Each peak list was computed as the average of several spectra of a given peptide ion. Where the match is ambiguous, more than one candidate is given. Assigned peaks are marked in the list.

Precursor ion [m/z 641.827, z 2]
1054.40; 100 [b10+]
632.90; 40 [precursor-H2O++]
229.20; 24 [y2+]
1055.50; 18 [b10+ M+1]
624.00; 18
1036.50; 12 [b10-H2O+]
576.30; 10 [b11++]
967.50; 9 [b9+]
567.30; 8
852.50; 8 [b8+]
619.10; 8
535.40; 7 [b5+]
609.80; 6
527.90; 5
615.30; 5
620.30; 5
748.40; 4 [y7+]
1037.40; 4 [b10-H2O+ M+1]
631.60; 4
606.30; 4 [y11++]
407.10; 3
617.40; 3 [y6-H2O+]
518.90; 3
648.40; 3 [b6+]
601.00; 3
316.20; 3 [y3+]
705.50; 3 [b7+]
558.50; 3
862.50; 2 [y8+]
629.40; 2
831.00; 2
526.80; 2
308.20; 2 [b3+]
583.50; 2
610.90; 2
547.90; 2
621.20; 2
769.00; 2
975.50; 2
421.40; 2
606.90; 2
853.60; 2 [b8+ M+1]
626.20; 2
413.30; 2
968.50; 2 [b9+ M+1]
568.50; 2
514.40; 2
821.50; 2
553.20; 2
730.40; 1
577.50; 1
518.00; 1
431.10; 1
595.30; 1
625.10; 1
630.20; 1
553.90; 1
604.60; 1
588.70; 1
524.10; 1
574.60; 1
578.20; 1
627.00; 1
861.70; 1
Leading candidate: AVHINLGM(+15.99)DSPI, 99%
Elemental formula: C55H91N15O18S; Matched intensity: 68%; Cleavages seen: 10 of 11; Protein match: Putative aldehyde dehydrogenase-like protein C9E9.09c (SPAC9E9.09c, O14293); Position in protein: 492-503; Protein's organism: Schizosaccharomyces pombe; Order taken from the database: V2-H3

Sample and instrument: The sample is from Schizosaccharomyces pombe. Acquired with CID fragmentation. Fragments were measured at unit resolution, so match them within 0.5 m/z.